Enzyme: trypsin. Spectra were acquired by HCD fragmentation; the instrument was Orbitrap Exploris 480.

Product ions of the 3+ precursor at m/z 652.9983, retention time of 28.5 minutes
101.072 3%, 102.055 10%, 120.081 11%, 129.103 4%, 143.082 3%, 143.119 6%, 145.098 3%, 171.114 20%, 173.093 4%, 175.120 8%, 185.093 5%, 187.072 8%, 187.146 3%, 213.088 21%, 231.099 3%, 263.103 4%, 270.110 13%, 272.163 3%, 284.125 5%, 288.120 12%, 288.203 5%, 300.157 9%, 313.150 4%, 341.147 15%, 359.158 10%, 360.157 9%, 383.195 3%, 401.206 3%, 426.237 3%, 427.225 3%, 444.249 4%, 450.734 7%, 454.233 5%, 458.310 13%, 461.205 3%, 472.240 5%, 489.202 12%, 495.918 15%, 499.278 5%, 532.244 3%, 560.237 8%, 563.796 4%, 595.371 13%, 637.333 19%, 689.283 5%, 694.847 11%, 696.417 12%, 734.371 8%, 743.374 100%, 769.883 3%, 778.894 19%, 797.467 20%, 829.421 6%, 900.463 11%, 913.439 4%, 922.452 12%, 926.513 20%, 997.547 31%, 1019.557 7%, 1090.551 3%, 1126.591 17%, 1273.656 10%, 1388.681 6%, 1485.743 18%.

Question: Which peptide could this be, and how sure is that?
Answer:
1. IGETAPDFEAETTHGILR (prob. 99%)

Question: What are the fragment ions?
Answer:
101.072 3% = ?, 102.055 10% = immonium E, 120.081 11% = immonium F, 129.103 4% = ?, 143.082 3% = ?, 143.119 6% = a2, 145.098 3% = internal-TA-CO, 171.114 20% = b2, 173.093 4% = internal-TA, 175.120 8% = y1, 185.093 5% = internal-PD-CO, 187.072 8% = internal-GE, 187.146 3% = ?, 213.088 21% = internal-PD, 231.099 3% = internal-ET, 263.103 4% = internal-DF, 270.110 13% = internal-GET-H2O, 272.163 3% = a3, 284.125 5% = internal-APD, 288.120 12% = internal-GET, 288.203 5% = y2, 300.157 9% = b3, 313.150 4% = ?, 341.147 15% = ?, 359.158 10% = internal-GETA, 360.157 9% = internal-PDF, 383.195 3% = b4-H2O, 401.206 3% = b4, 426.237 3% = ?, 427.225 3% = ?, 444.249 4% = a5, 450.734 7% = ?, 454.233 5% = b5-H2O, 458.310 13% = y4, 461.205 3% = ?, 472.240 5% = b5, 489.202 12% = internal-PDFE, 495.918 15% = ?, 499.278 5% = y9++, 532.244 3% = ?, 560.237 8% = internal-PDFEA, 563.796 4% = y10++, 595.371 13% = y5, 637.333 19% = y11++, 689.283 5% = internal-PDFEAE, 694.847 11% = y12++, 696.417 12% = y6, 734.371 8% = y13-H2O++, 743.374 100% = y13++, 769.883 3% = y14-H2O++, 778.894 19% = y14++, 797.467 20% = y7, 829.421 6% = y15++, 900.463 11% = ?, 913.439 4% = y17-H2O++, 922.452 12% = y17++, 926.513 20% = y8, 997.547 31% = y9, 1019.557 7% = ?, 1090.551 3% = ?, 1126.591 17% = y10, 1273.656 10% = y11, 1388.681 6% = y12, 1485.743 18% = y13.

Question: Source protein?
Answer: Peroxiredoxin (C3Y92_04570, A0A4P6HJC4, Solidesulfovibrio carbinolicus), residues 12 to 29.